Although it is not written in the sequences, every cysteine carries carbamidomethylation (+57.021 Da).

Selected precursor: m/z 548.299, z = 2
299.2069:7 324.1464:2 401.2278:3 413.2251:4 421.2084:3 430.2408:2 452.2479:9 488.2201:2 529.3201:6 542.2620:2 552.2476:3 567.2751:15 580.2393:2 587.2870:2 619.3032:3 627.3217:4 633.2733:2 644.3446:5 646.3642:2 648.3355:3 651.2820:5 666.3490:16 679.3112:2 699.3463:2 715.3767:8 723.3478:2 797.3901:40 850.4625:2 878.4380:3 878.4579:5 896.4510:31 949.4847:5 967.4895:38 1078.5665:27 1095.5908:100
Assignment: KAVMVDAYAK
Assignment confidence: very strong, 99%
Other candidates: none
Modifications: none
Molecular formula: C49H82N12O14S
Share of listed intensity explained: 81%
Bond coverage: 9 of 9
Stretches of unproven order: none
Marked peaks: 1095.5908 p, 797.3901 y7, 967.4895 y9, 896.4510 y8, 666.3490 y6, 567.2751 y5, 452.2479 y4, 715.3767 b7, 299.2069 b3, 529.3201 b5, 644.3446 b6, 949.4847 b9, 627.3217 b6-NH3, 413.2251 b4-NH3, 648.3355 y6-H2O, 878.4380 b8, 430.2408 b4

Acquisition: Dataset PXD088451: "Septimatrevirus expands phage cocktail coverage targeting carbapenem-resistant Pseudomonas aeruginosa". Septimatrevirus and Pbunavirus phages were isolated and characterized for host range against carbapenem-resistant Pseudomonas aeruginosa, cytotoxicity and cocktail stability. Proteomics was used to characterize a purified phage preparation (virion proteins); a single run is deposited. The digestion used trypsin. The mass spectrometer was timsTOF HT.